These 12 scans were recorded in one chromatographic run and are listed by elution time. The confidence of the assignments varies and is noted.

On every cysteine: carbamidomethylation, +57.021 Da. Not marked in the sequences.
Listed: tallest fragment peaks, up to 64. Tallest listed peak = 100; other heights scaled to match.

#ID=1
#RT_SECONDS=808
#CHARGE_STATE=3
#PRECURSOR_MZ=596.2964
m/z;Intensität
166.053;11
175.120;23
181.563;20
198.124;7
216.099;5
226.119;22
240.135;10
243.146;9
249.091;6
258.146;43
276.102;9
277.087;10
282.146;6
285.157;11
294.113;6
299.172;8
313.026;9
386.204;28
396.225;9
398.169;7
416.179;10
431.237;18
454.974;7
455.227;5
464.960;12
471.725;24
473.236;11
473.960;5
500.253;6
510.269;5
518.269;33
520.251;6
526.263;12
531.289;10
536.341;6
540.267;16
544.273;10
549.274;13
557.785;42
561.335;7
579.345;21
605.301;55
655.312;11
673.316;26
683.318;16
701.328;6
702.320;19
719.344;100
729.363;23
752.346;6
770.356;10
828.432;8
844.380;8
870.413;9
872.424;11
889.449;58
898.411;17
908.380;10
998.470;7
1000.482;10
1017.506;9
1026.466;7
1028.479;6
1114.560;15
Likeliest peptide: unassigned

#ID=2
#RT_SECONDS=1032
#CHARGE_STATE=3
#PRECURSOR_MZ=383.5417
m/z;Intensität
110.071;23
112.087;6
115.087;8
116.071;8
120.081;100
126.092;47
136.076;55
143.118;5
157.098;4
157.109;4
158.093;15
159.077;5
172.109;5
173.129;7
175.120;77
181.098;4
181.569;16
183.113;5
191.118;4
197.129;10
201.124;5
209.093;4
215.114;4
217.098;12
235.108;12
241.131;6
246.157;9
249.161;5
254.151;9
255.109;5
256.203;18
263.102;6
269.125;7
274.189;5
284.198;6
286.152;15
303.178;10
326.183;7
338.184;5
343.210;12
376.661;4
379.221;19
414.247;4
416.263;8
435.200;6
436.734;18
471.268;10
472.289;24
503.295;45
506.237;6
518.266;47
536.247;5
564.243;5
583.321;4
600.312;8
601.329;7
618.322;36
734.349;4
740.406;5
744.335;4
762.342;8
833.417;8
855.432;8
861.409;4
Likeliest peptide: IYDREPTVR 99%
Elemental formula: C50H81N15O16
Explained intensity: 36%
Fragment matches:
m/z 175.12: y1
m/z 136.08: Imm-Y
m/z 518.27: y8(2+)
m/z 472.29: y4
m/z 379.22: y6(2+)
m/z 436.73: y7(2+)
m/z 158.09: y1-NH3
m/z 855.43: y7-NH3
m/z 601.33: y5
m/z 112.09: Imm-R-NH3
m/z 435.20: internal YDR
m/z 249.16: a2
m/z 740.41: y6-NH3
m/z 564.24: internal YDRE
m/z 274.19: y2
m/z 583.32: y5-H2O
m/z 157.11: y1-H2O

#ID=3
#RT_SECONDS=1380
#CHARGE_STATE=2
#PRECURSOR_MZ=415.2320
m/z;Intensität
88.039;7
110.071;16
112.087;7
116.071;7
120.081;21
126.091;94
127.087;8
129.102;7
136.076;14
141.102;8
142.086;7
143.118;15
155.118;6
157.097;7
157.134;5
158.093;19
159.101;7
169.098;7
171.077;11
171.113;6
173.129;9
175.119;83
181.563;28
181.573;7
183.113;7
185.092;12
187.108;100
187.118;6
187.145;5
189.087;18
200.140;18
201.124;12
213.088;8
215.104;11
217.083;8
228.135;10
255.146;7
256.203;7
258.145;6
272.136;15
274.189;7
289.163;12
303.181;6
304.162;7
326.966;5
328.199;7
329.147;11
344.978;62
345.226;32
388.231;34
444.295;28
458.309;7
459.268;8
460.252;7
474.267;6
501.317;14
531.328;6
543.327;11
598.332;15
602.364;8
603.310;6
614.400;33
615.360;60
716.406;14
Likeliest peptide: DVNIVNR 85%
Elemental formula: C34H60N12O12
Explained intensity: 36%
Fragment matches:
m/z 187.11: a2
m/z 175.12: y1
m/z 615.36: y5
m/z 388.23: y3
m/z 158.09: y1-NH3
m/z 272.14: y2-NH3
m/z 598.33: y5-NH3
m/z 501.32: y4
m/z 289.16: y2
m/z 329.15: b3
m/z 215.10: b2
m/z 88.04: a1
m/z 112.09: Imm-R-NH3

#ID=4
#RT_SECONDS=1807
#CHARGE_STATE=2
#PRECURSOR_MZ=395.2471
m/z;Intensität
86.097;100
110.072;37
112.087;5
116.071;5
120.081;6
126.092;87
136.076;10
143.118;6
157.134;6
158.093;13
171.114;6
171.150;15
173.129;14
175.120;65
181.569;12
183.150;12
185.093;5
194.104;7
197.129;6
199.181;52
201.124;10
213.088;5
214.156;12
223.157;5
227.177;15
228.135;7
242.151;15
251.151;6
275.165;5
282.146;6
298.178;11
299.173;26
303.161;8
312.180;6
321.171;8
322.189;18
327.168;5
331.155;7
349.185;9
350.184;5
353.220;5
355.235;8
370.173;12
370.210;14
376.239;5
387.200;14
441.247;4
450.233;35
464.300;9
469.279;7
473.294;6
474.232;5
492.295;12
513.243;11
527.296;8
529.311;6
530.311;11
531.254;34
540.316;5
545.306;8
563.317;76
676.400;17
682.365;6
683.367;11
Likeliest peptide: LLLTSSR 85%
Elemental formula: C34H64N10O11
Explained intensity: 40%
Fragment matches:
m/z 86.10: Imm-L/I
m/z 563.32: y5
m/z 175.12: y1
m/z 199.18: a2
m/z 450.23: y4
m/z 676.40: y6
m/z 227.18: b2
m/z 158.09: y1-NH3
m/z 349.19: y3
m/z 545.31: y5-H2O
m/z 112.09: Imm-R-NH3

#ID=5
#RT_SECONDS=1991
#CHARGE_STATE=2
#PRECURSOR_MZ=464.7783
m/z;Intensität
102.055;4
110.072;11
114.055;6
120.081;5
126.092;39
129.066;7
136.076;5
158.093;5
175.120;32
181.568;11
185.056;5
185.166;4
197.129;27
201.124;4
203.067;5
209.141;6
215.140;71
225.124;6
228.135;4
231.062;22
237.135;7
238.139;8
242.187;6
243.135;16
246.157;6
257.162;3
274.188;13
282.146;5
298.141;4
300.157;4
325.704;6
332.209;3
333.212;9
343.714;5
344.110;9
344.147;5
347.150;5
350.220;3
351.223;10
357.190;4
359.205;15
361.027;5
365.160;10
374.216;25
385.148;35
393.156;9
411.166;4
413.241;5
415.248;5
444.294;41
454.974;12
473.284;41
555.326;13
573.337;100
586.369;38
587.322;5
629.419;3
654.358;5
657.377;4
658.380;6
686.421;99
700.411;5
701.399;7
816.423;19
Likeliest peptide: EIIEK(ac)VR 90%
Elemental formula: C41H73N11O13
Explained intensity: 50%
Fragment matches:
m/z 573.34: y4
m/z 686.42: y5
m/z 215.14: a2
m/z 444.29: y3
m/z 126.09: Imm-K(ac)-NH3
m/z 175.12: y1
m/z 243.14: b2
m/z 274.19: y2
m/z 555.33: y4-H2O
m/z 225.12: b2-H2O
m/z 282.15: internal EK(ac)-H2O
m/z 343.71: y5(2+)
m/z 158.09: y1-NH3
m/z 413.24: internal IEK(ac)
m/z 102.06: a1
m/z 300.16: internal EK(ac)
m/z 257.16: y2-NH3

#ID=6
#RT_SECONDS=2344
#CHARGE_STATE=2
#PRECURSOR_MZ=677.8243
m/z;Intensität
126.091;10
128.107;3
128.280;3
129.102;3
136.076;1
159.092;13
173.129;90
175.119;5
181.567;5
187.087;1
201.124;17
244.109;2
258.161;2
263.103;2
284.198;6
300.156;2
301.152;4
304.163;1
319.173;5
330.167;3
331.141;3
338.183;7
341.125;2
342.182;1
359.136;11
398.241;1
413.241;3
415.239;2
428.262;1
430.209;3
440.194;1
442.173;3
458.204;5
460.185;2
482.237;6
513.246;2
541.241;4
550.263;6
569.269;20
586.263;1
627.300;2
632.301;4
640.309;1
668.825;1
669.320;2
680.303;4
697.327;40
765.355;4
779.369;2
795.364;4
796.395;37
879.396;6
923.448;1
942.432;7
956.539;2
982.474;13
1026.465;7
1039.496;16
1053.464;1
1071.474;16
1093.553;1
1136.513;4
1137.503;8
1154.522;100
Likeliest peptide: no reliable match

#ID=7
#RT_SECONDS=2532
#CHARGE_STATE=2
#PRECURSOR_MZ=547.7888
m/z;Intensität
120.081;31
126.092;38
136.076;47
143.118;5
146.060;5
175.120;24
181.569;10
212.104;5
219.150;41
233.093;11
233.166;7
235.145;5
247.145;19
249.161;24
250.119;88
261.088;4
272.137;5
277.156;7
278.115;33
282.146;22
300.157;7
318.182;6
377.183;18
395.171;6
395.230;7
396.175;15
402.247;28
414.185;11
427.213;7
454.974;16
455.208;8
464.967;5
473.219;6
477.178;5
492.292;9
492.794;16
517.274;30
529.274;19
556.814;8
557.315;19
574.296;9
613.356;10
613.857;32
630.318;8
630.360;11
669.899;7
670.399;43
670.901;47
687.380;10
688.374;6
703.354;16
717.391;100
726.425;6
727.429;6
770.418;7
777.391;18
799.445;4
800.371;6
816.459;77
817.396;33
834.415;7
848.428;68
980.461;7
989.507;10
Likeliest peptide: NYVSIDINR isolated at M+1 90%
Elemental formula: C47H76N14O16
Explained intensity: 38%
Fragment matches:
m/z 717.39: y6
m/z 250.12: a2
m/z 816.46: y7
m/z 136.08: Imm-Y
m/z 278.12: b2
m/z 517.27: y4
m/z 402.25: y3
m/z 175.12: y1
m/z 377.18: b3
m/z 630.36: y5
m/z 272.14: y2-NH3
m/z 261.09: b2-NH3

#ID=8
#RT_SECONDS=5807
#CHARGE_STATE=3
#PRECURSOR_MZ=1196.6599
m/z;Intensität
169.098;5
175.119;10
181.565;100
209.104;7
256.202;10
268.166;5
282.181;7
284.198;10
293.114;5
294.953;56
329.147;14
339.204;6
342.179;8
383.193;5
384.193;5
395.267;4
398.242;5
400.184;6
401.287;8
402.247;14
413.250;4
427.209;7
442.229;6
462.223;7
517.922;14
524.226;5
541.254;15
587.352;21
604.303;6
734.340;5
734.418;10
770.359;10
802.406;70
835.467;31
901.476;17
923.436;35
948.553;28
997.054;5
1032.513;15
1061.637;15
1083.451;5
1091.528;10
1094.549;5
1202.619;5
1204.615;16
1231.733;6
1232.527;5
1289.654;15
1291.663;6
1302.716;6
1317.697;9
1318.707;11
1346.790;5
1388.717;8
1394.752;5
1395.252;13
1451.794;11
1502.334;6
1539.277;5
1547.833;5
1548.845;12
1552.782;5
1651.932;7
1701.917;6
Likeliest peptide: no peptide assigned

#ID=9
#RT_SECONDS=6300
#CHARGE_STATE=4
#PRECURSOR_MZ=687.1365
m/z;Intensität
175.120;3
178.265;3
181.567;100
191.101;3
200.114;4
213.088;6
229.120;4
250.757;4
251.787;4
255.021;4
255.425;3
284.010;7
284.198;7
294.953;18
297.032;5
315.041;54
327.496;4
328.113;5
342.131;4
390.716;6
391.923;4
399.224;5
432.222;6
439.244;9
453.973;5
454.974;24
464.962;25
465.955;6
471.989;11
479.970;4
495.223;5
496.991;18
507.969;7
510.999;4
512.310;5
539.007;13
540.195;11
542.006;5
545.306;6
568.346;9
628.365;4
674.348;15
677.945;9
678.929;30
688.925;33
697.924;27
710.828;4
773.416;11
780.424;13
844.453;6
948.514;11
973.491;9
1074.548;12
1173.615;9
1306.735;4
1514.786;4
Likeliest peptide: no peptide assigned

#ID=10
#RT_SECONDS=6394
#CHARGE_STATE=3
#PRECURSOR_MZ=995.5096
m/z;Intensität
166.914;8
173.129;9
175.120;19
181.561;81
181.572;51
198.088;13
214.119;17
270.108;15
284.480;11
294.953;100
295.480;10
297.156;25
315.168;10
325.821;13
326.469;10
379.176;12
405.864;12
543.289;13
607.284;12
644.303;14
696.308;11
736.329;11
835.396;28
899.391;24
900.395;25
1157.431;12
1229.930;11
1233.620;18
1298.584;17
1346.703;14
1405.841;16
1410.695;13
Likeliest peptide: unassigned

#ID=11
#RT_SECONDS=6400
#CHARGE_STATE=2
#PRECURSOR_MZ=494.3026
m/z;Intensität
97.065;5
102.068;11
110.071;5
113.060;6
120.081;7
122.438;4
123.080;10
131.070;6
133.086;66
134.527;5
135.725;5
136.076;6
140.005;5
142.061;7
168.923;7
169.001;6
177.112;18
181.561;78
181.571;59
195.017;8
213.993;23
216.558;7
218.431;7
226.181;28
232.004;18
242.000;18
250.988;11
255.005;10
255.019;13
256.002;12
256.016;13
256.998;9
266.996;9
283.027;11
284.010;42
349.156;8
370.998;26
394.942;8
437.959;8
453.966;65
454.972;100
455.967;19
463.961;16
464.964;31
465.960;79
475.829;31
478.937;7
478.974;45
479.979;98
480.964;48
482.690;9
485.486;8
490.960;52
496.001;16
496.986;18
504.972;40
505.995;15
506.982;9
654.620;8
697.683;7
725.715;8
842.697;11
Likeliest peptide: none found

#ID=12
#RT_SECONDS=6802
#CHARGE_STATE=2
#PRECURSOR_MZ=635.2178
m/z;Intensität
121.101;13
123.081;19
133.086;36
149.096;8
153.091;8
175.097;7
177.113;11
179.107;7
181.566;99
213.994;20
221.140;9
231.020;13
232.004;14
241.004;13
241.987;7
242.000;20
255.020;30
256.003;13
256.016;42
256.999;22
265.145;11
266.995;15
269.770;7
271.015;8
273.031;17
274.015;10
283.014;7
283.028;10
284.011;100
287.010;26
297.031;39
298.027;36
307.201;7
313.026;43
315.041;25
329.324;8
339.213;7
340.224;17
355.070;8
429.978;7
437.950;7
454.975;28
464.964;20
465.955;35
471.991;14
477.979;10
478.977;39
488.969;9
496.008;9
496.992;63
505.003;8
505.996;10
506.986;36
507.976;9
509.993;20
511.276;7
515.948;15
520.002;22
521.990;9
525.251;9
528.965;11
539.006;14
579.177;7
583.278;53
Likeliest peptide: none found

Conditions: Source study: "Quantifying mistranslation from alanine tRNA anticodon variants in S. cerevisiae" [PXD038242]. Source species: Saccharomyces cerevisiae. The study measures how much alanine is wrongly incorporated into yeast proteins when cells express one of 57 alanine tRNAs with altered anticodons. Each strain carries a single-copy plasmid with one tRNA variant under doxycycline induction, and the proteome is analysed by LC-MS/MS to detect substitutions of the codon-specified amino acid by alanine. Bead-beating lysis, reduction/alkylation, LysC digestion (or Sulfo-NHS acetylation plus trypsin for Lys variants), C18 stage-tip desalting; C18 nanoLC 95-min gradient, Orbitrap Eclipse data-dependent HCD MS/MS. The sample: material: cells; medium: medium lacking leucine and uracil. The protease used was trypsin. Acquisition details: instrument Orbitrap Eclipse, fragmentation HCD.